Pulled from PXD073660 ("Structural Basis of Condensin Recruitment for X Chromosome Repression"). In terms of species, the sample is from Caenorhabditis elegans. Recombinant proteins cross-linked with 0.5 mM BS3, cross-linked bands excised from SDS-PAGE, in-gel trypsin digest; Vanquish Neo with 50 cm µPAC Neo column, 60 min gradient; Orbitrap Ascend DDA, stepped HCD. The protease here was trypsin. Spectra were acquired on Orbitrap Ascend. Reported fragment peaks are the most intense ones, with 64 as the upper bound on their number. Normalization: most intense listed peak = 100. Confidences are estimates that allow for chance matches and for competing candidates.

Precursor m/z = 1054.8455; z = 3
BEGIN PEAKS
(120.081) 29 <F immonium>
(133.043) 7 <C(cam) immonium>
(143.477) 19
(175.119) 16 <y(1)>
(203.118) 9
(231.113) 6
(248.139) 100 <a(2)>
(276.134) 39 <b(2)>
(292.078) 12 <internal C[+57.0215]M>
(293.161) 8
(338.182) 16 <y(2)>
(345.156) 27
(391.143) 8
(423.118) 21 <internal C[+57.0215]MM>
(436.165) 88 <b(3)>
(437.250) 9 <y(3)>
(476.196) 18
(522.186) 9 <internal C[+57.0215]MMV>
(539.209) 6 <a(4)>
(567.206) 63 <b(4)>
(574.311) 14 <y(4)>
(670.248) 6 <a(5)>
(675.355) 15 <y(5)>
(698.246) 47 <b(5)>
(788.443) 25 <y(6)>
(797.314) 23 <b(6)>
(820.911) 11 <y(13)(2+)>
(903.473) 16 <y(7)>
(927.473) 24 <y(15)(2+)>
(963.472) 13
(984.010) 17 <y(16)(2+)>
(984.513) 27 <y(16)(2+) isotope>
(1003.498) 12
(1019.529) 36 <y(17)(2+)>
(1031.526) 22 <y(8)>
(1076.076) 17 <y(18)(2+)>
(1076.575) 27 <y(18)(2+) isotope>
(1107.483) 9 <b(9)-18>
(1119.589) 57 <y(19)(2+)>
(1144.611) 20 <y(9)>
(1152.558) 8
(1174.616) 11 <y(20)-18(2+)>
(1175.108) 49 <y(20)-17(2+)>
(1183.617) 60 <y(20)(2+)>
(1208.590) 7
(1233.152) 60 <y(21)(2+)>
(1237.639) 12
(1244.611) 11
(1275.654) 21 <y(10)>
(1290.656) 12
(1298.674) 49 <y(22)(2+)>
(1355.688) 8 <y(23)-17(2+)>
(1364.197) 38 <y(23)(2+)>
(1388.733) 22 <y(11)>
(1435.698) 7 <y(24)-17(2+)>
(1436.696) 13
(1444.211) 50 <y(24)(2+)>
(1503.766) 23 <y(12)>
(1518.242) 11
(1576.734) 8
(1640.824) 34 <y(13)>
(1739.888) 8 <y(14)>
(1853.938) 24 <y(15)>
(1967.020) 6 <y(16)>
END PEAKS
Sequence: [+57.0215]-AFC[+57.0215]MMVQSLAINVHDLMLQDITHVYR
Confidence: 0.70
Next best: another sequence or form 0.30
Neutral mass: 3161.515 Da